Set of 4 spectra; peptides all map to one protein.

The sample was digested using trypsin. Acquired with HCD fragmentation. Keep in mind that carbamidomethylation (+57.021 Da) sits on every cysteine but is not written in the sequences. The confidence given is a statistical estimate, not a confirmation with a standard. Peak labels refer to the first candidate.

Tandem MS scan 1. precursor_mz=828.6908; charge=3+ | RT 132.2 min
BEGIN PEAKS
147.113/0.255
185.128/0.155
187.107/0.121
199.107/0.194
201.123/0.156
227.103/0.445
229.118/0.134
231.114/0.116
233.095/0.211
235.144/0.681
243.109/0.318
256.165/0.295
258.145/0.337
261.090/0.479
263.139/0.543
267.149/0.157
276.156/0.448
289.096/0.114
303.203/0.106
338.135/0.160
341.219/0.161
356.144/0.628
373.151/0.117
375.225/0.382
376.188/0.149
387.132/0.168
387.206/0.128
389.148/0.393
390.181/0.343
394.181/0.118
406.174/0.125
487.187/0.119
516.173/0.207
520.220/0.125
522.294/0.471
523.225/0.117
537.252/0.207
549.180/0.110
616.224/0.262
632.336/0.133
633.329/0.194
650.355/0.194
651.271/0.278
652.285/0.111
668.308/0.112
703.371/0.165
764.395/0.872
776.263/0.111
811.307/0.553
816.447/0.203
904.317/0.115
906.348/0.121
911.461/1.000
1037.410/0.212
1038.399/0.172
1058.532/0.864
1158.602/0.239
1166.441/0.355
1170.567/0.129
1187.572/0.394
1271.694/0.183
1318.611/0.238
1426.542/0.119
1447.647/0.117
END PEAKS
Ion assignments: 147.113 y1 | 276.156 y2 | 375.225 y3 | 522.294 y4 | 650.355 y5 | 764.395 y6 | 911.461 y7 | 1058.532 y8 | 1187.572 y9 | 1318.611 y10 | 1447.647 y11 | 263.139 b2 | 394.181 b3 | 523.225 b4 | 651.271 b5 | 811.307 b6 | 1037.410 b8 | 1166.441 b9 | 1426.542 b11 | 258.145 y2-H2O | 632.336 y5-H2O | 633.329 y5-NH3 | 235.144 a2 | 199.107 int PE-CO | 201.123 int VE-CO | 227.103 int PE | 229.118 int VE | 233.095 int ME-CO | 243.109 int NQ | 261.090 int ME | 289.096 int QC | 338.135 int PEE-H2O | 356.144 int PEE | 376.188 int FVE | 387.132 int CPE | 389.148 int MEQ | 390.181 int FNQ | 487.187 int PEEM | 516.173 int CPEE | 549.180 int MEQC
Proposed peptide: YVMEQCPEEMEFFNQFVEK (confidence 0.99)
Likely interfering peptide: AIAMINDIIAEAEVGK [z=2] - 185.128 b2 | 256.165 b3 | 303.203 y3 | 387.206 b4 | 816.447 y8 | 1158.602 y11 | 1271.694 y12

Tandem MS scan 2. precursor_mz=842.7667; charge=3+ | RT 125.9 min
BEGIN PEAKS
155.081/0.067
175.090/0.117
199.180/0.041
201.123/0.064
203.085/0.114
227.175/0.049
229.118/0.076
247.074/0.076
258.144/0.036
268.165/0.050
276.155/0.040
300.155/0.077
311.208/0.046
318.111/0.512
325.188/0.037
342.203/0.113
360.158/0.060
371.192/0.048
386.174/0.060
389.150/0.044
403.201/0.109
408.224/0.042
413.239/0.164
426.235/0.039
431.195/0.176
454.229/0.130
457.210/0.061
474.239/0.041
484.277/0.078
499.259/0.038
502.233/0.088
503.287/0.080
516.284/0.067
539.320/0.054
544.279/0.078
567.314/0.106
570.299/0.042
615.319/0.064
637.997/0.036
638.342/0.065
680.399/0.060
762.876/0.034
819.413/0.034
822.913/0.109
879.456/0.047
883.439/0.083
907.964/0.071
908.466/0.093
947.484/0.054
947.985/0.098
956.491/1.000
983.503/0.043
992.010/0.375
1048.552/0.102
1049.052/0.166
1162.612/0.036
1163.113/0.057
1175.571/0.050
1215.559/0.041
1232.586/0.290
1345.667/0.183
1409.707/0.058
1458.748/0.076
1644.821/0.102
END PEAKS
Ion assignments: 276.155 y2 | 503.287 y4 | 1175.571 y10 | 1232.586 y11 | 1345.667 y12 | 1458.748 y13 | 1644.821 y15 | 822.913 y15(2+) | 879.456 y16(2+) | 907.964 y17(2+) | 956.491 y18(2+) | 992.010 y19(2+) | 1048.552 y20(2+) | 1162.612 y22(2+) | 203.085 b2 | 318.111 b3 | 431.195 b4 | 544.279 b5 | 615.319 b6 | 258.144 y2-H2O | 1215.559 y11-NH3 | 947.484 y18-H2O(2+) | 947.985 y18-NH3(2+) | 983.503 y19-NH3(2+) | 175.090 a2 | 403.201 a4 | 516.284 a5 | 155.081 int PG | 199.180 int LL-CO | 201.123 int DL-CO | 227.175 int LL | 229.118 int DL | 247.074 int MD | 268.165 int PGI | 300.155 int IGE | 325.188 int PGIG | 342.203 int DLL | 360.158 int MDL | 413.239 int DLLA | 454.229 int PGIGE | 567.314 int PGIGEI | 908.466 y17(2+) M+1 | 1049.052 y20(2+) M+1 | 1163.113 y22(2+) M+1
Proposed peptide: AMDLLAPGIGEIIGGSQREDNLEK (confidence 0.99)

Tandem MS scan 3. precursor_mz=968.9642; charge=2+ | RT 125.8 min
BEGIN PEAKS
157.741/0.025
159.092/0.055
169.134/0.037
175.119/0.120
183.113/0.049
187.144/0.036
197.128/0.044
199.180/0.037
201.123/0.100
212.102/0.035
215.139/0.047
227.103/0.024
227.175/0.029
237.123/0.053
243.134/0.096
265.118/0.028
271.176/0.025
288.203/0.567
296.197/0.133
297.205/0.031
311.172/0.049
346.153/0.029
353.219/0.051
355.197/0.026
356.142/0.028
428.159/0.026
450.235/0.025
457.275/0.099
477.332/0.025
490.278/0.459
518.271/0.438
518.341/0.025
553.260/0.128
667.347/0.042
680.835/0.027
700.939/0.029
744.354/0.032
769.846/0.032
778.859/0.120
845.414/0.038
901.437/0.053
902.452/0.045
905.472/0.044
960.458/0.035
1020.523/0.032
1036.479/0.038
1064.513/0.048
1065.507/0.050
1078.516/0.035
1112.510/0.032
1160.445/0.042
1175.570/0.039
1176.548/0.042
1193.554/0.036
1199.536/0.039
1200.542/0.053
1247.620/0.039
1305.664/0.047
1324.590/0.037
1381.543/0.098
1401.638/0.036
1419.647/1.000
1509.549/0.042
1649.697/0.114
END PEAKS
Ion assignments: 175.119 y1 | 288.203 y2 | 667.347 y5 | 901.437 y7 | 1064.513 y8 | 1193.554 y9 | 1419.647 y11 | 778.859 y12(2+) | 518.271 b5 | 744.354 b7 | 1036.479 b9 | 1649.697 b14 | 271.176 y2-NH3 | 1401.638 y11-H2O | 769.846 y12-H2O(2+) | 553.260 b10-H2O(2+) | 183.113 a2 | 490.278 a5 | 960.458 parent-NH3(2+) | 227.103 int PE | 237.123 int YT-CO | 265.118 int YT | 1065.507 y8 M+1
Proposed peptide: (-17.03)-QVGLHPEEYSFYTDLR (confidence 0.90)

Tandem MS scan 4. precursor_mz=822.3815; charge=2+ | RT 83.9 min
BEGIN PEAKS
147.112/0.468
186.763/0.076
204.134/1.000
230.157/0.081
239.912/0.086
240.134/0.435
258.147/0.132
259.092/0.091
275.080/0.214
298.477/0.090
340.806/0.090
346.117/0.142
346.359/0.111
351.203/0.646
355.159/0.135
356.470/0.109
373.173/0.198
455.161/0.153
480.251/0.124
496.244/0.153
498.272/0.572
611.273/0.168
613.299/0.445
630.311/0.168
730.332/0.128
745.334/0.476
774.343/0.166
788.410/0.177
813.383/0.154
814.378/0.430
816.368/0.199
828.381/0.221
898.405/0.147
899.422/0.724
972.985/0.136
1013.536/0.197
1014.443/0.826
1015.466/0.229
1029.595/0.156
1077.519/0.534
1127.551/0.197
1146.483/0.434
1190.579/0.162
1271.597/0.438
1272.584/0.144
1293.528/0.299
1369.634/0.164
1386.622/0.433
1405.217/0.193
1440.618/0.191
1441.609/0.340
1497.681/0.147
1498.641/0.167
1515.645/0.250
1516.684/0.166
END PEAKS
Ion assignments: 147.112 y1 | 204.134 y2 | 351.203 y3 | 498.272 y4 | 613.299 y5 | 828.381 y7 | 899.422 y8 | 1014.443 y9 | 1127.551 y10 | 1271.597 y12 | 1386.622 y13 | 1515.645 y14 | 258.147 b2 | 373.173 b3 | 630.311 b6 | 745.334 b7 | 816.368 b8 | 1146.483 b11 | 1440.618 b13 | 1498.641 y14-NH3 | 240.134 b2-H2O | 355.159 b3-H2O | 813.383 parent-H2O(2+)
Proposed peptide: KEDGSIDASQDFFGK (confidence 0.99)

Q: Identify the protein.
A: Asparagine--tRNA ligase (asnS, Q6MP15, Bdellovibrio bacteriovorus).

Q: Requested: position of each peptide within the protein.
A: KEDGSIDASQDFFGK (238-252), YVMEQCPEEMEFFNQFVEK (324-342), AMDLLAPGIGEIIGGSQREDNLEK (427-450), QVGLHPEEYSFYTDLR (457-472).

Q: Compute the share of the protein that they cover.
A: Coverage 14% (74/514 residues).